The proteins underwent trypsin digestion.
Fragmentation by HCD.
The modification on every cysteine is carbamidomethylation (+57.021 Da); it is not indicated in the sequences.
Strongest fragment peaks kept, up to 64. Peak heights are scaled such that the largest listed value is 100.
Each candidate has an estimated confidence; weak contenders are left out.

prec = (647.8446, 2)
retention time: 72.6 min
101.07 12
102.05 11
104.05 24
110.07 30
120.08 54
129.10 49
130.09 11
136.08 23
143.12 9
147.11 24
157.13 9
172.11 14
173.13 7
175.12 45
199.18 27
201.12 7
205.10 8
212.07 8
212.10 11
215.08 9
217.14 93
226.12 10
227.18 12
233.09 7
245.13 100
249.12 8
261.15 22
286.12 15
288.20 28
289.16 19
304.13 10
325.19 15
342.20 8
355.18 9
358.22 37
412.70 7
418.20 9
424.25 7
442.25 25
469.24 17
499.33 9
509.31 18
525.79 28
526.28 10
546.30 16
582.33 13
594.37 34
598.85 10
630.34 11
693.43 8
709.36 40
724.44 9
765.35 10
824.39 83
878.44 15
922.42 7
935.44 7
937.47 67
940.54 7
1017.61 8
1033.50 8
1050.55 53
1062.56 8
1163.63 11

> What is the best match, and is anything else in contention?
MLLIDYKENR
ID confidence: 0.99
Close rivals: none

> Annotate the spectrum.
175.12 (y1), 289.16 (y2), 418.20 (y3), 546.30 (y4), 709.36 (y5), 355.18 (y5^2+), 824.39 (y6), 412.70 (y6^2+), 937.47 (y7), 469.24 (y7^2+), 1050.55 (y8), 525.79 (y8^2+), 1163.63 (y9), 582.33 (y9^2+), 245.13 (b2), 358.22 (b3), 217.14 (a2), 199.18 (LL-28 internal), 227.18 (LL internal), 342.20 (LID internal), 102.05 (Imm-E), 104.05 (Imm-M), 136.08 (Imm-Y), 526.28 (y8^2+ isotope)